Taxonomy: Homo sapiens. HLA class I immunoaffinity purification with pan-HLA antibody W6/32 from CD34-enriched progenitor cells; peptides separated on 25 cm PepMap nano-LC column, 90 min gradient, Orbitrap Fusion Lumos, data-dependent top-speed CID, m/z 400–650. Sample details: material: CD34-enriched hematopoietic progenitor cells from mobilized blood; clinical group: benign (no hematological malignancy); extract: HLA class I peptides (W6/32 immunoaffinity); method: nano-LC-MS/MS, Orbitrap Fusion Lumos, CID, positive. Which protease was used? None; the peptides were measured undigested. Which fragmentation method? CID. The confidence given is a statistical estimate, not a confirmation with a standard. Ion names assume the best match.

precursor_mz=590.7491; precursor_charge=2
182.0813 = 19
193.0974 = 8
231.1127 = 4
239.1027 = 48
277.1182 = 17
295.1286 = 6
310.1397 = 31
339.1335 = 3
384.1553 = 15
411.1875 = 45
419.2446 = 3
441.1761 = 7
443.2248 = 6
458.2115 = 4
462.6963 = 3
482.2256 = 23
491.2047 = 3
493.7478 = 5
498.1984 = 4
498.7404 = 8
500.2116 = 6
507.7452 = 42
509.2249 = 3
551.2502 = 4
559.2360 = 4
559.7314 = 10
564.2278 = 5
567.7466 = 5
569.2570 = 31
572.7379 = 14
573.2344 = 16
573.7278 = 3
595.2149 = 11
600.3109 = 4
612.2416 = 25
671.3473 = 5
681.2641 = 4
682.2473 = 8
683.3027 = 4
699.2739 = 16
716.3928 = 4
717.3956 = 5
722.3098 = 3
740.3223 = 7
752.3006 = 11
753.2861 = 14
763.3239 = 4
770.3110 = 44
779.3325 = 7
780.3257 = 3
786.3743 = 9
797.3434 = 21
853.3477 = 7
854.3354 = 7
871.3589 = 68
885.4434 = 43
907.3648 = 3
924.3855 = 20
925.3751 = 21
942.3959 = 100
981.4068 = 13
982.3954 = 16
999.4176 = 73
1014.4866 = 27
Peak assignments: 182.08: y1 | 193.10: a2 | 239.10: y2 | 310.14: y3 | 384.16: b3 | 411.19: y4 | 441.18: b4 | 482.23: y5 | 498.20: b5 | 551.25: y6-H2O | 569.26: y6 | 595.21: b6-NH3 | 612.24: b6 | 681.26: b7-H2O | 682.25: b7-NH3 | 683.30: y7 | 699.27: b7 | 722.31: y8-H2O | 740.32: y8 | 752.30: b8-H2O | 753.29: b8-NH3 | 770.31: b8 | 779.33: y9-H2O | 797.34: y9 | 853.35: b9-H2O | 854.34: b9-NH3 | 871.36: b9 | 924.39: b10-H2O | 925.38: b10-NH3 | 942.40: b10 | 981.41: b11-H2O | 982.40: b11-NH3 | 999.42: b11
Peptide matches:
- YGYGGNSATAGY 99%
Theoretical neutral mass: 1179.4833 Da; Precursor error: +0.3 ppm; Bonds covered: 9 of 11; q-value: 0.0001; Source protein: Interleukin enhancer-binding factor 3 (ILF3, Q12906); Residues: 675-686; Residues the ladder does not order: Y1-Y3